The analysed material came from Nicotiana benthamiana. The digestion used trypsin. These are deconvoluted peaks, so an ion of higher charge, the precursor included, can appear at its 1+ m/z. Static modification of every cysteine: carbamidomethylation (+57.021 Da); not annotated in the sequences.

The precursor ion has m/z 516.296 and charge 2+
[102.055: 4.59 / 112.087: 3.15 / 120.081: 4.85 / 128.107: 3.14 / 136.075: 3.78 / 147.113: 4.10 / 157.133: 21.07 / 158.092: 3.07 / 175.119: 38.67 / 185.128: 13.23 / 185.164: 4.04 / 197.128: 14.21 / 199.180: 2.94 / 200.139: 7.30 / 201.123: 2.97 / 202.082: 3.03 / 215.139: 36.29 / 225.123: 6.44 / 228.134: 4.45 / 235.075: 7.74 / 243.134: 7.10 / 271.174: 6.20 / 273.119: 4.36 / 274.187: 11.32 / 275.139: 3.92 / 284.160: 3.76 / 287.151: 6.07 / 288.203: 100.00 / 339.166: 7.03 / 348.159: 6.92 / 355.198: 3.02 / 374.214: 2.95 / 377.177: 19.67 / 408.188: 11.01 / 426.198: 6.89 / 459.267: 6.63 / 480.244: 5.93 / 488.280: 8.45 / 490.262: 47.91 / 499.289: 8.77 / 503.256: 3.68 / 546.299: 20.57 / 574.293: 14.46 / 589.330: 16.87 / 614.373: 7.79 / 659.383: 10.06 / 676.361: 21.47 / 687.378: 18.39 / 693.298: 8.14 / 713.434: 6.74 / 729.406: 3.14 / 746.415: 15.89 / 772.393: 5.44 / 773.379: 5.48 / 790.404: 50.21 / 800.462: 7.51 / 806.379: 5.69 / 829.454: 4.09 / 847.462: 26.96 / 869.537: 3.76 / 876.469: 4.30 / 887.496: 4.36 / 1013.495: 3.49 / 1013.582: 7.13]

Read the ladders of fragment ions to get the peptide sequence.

Precursor (2+) at m/z 516.296: neutral mass 1030.577 Da.

Start at 19.018 (water plus a proton) and follow the y series from the C-terminus:
y1 175.119: +156.101 = R
y 459.267: +284.148 = tentatively Q + R, order unknown
y 546.299: +87.032 = S
y 659.383: +113.084 = L/I
y 746.415: +87.032 = S
y 847.462: +101.047 = T
Delta (MH+ - last y): 184.12 = tentatively A + L/I, order unknown

With a proton (1.007) as the starting point, the b ladder from the N-terminus reads:
b2 185.128: +184.121 = tentatively A + L/I, order unknown
b 729.406: +544.278 = a gap, left open
Delta mass, final b ion to full peptide (MH+ minus water): 284.17 = tentatively Q + R, order unknown

Across the two ladders, b 729.406 to the complement of y 459.267: 156.08 = tentatively G + V, order unknown
Across the two ladders, b 729.406 to the complement of y 175.119: 128.07 = Q

So far the sequence reads [184.121 Da]TSLS[156.08 Da]QR, with masses in place of the unread parts. Each L may be isoleucine.

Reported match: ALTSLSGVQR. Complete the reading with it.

- AL: calculated 184.121, observed 184.121
- GV: calculated 156.090, observed 156.08
Its calculated mass is 1030.577 Da, and the precursor gives 1030.577.

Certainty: very high, 99%
Peak assignments: R-17 immonium at 112.087, a2 at 157.133, y1-17 at 158.092, y1 at 175.119, b2 at 185.128, b4-18 at 355.198, y4 at 459.267, y5 at 546.299, y6 at 659.383, b8 at 729.406, y7 at 746.415, y8-18 at 829.454, y8 at 847.462